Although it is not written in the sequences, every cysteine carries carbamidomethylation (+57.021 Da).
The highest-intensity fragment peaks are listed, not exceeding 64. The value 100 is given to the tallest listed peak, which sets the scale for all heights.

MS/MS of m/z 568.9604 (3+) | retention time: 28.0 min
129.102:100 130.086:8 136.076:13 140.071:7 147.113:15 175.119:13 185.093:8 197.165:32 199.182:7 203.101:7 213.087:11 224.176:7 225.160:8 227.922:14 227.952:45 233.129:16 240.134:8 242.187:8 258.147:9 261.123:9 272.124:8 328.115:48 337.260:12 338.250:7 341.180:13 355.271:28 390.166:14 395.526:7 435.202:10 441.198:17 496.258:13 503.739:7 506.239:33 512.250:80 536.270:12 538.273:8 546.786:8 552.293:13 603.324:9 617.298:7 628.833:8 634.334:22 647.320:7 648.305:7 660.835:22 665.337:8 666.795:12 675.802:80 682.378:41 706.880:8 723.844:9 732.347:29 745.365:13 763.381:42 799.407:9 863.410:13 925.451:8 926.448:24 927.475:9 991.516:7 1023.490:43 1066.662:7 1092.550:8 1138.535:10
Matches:
* KLLPDDPYEKACQK [firm]
Elemental formula: C75H121N19O24S; Calculated monoisotopic mass: 1703.8553 Da; Error: +2.4 ppm; Intensity explained: 71%; From protein: Glutathione S-transferase omega (Gsto1, G5C8J3); Residues: 98-111; Neutral mass: 1703.859 Da; Order not fixed by the main ion series: K1-L2, P4-D5, C12-Q13
Identified fragments: y1-H2O (129.102), y1-NH3 (130.086), imm Y (136.076), y1 (147.113), PD-CO internal (185.093), PD internal (213.087), b2-H2O (224.176), b2-NH3 (225.160), PY-CO internal (233.129), b2 (242.187), y2-NH3 (258.147), PY internal (261.123), PDD internal (328.115), b3-H2O (337.260), b3-NH3 (338.250), b3 (355.271), PYE internal (390.166), y3 (435.202), LPDD internal (441.198), y8-NH3++ (503.739), y4 (506.239), y8++ (512.250), b9++ (536.270), y5-NH3 (617.298), y5 (634.334), y11-H2O++ (666.795), y11++ (675.802), b6 (682.378), y12-NH3++ (723.844), y12++ (732.347), y6-H2O (745.365), y6 (763.381), y7 (926.448), y8 (1023.490), y9 (1138.535)

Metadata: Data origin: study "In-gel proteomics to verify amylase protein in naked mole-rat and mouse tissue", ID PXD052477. The study's record names Mus musculus and Heterocephalus glaber. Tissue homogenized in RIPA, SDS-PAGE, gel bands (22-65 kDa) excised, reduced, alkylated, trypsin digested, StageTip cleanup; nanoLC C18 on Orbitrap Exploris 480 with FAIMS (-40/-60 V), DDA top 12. Sample details: extract: in-gel tryptic digest. The enzyme used for digestion was trypsin. Which instrument and fragmentation? Orbitrap Exploris 480 and HCD.